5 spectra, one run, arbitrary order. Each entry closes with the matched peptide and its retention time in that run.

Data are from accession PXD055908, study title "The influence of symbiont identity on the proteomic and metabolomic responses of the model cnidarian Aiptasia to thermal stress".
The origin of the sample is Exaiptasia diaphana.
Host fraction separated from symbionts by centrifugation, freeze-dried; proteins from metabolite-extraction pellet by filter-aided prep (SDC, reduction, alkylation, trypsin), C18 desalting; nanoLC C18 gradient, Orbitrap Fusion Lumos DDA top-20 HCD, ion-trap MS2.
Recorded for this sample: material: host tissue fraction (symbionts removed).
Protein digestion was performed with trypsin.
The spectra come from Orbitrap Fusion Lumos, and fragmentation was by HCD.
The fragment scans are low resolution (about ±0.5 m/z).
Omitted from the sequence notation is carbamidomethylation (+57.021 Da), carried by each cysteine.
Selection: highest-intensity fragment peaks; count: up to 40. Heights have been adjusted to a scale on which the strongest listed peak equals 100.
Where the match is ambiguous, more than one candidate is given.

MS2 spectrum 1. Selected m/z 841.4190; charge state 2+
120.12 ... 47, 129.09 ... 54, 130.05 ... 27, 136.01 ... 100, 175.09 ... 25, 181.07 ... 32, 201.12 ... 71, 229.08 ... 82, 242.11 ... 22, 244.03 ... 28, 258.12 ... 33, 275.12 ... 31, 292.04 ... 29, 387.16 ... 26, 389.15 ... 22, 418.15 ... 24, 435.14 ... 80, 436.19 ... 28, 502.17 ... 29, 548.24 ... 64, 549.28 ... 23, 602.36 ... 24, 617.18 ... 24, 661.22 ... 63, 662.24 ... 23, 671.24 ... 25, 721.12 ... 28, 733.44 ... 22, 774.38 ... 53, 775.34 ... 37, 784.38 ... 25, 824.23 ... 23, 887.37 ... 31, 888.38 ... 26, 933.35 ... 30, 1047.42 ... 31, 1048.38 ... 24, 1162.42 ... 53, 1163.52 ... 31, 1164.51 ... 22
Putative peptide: VEYQDCLLLLCQK, probability 99%
Fragment ions: y1-H2O 129.09, Y immonium 136.01, a2 201.12, b2 229.08, y2-NH3 258.12, y2 275.12, y3-NH3 418.15, y3 435.14, y3 13C 436.19, b4-H2O 502.17, y4 548.24, y4 13C 549.28, b5-H2O 617.18, y5 661.22, y5 13C 662.24, y6 774.38, y7 887.37, y8 1047.42, y8 13C 1048.38, y9 1162.42, y9 13C 1163.52
tR = 72.2 min

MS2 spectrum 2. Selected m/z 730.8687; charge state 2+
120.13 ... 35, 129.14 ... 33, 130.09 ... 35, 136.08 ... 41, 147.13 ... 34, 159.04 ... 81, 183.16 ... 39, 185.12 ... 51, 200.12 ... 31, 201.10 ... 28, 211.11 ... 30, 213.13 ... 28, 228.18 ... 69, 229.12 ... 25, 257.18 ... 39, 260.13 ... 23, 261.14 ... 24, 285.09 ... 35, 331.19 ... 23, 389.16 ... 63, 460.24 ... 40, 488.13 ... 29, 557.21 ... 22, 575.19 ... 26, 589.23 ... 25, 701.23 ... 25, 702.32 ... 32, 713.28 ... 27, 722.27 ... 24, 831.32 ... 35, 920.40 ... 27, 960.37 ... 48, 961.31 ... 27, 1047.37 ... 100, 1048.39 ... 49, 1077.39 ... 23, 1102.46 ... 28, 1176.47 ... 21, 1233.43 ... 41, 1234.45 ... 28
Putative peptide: LNWSEELEEAIK, probability 99%
Fragment ions: y1-H2O 129.14, y1 147.13, W immonium 159.04, a2 200.12, b2-NH3 211.11, b2 228.18, y2 260.13, y3 331.19, y4 460.24, y5 589.23, y6 702.32, y7 831.32, y8 960.37, y8 13C 961.31, y9 1047.37, y9 13C 1048.39, a9 1102.46, y10 1233.43, y10 13C 1234.45
tR = 81.8 min

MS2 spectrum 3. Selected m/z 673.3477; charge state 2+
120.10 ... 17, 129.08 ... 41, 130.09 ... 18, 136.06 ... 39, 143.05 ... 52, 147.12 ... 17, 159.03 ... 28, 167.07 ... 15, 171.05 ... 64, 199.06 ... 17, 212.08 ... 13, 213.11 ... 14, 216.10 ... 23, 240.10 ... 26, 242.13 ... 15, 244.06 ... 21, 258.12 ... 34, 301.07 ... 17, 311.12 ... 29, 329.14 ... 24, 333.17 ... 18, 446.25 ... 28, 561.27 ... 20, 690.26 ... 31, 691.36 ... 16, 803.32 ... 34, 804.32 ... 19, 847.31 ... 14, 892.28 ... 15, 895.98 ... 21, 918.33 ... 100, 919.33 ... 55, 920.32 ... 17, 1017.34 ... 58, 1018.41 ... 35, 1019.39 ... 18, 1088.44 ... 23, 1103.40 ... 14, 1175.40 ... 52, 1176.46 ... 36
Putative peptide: VASAVDIEDLGEK, probability 99%
Fragment ions: y1-H2O 129.08, a2 143.05, y1 147.12, b2 171.05, b3-H2O 240.10, b3 258.12, a4 301.07, b4-H2O 311.12, b4 329.14, y3 333.17, y4 446.25, y5 561.27, y6 690.26, y6 13C 691.36, y7 803.32, y7 13C 804.32, y8 918.33, y8 13C 919.33, y9 1017.34, y9 13C 1018.41, y10 1088.44, y11 1175.40, y11 13C 1176.46
tR = 55.7 min

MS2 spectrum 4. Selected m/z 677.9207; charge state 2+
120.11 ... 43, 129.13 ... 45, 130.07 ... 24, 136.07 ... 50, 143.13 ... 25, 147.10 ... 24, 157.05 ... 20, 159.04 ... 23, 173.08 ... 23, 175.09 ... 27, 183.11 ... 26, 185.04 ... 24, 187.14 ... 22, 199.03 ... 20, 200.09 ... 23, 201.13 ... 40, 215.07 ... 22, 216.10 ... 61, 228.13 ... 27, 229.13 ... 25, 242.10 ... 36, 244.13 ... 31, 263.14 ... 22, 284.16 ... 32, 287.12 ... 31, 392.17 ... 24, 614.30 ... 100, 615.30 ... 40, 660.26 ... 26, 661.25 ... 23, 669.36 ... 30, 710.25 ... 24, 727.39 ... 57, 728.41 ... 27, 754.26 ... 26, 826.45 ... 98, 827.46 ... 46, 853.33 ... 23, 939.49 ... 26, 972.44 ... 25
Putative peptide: VTTNIVIPIIGSK, probability 99%
Fragment ions: y1-H2O 129.13, y1 147.10, a2 173.08, b2-H2O 183.11, b2 201.13, y2-H2O 216.10, b3-H2O 284.16, y6 614.30, y6 13C 615.30, y7 727.39, y7 13C 728.41, y8 826.45, y8 13C 827.46, y9 939.49
tR = 72.3 min

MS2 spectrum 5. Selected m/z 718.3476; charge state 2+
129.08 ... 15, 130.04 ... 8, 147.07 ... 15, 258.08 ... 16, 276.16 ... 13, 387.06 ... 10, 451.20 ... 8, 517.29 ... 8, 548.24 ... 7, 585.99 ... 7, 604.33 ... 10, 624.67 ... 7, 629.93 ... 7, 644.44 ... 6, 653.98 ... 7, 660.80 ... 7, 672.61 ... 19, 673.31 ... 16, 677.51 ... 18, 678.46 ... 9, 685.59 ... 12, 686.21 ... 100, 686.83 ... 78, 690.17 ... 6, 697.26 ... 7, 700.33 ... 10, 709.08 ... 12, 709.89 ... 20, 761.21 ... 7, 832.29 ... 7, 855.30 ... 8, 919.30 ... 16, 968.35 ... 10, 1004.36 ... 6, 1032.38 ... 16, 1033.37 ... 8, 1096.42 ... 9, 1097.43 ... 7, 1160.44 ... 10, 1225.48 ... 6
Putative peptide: M[Oxidation]REAQEASLQEK, probability 99%
Fragment ions: y1-H2O 129.08, y1 147.07, y2-H2O 258.08, y2 276.16, y3-NH3 387.06, y4 517.29, y5 604.33, precursor-H2O²⁺ 709.08, b6 761.21, b7 832.29, b8 919.30, a9 1004.36, b9 1032.38, b9 13C 1033.37, b10 1160.44
tR = 16.7 min